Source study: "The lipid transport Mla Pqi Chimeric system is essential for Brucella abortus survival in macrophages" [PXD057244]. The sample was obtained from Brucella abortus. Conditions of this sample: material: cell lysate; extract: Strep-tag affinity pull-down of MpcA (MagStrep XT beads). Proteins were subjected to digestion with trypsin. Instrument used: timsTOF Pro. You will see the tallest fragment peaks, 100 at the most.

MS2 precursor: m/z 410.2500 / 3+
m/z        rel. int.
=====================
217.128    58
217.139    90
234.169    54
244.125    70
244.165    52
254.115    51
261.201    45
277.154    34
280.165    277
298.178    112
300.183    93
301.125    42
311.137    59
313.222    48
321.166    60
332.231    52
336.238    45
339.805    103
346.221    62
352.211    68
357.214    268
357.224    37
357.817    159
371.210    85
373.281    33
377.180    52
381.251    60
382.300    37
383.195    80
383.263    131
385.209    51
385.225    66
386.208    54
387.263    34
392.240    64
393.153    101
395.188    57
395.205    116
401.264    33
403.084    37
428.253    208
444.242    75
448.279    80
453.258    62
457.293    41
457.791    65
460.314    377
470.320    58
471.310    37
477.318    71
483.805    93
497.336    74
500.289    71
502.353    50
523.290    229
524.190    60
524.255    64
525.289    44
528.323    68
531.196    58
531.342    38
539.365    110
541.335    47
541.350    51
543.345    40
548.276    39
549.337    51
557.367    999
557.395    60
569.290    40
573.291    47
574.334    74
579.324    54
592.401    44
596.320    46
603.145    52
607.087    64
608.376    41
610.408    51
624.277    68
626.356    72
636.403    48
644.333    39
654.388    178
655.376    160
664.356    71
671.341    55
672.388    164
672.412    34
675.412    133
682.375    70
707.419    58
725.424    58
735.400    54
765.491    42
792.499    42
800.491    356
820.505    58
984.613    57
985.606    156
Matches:
* MLALKDPSLLK, very strong, 99%
Mods: none
Elemental formula: C56H101N13O15S
Monoisotopic mass: 1227.7261 Da
Bonds covered: 6 of 10
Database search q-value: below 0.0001
Source protein: GabD, succinate-semialdehyde dehydrogenase (gabD, Q57BN6)
Protein positions: 1-11
Species: Brucella abortus
Neutral mass: 1227.728 Da
Residues the ladder does not order: M1-L2, K5-D6, L9-K11
Marked peaks: y3 373.281, y4 460.314, y5 557.367, y7 800.491, y8^2 457.293, y9 984.613, b6 672.388, b7^2 385.225, y5-18 539.365, y6-18 654.388, y6-17 655.376, y7-17^2 392.240, y8-18^2 448.279, y9-18^2 483.805, a2 217.139, internal PSL-18 280.165, internal PSL 298.178, internal LKD 357.214, internal ALKD 428.253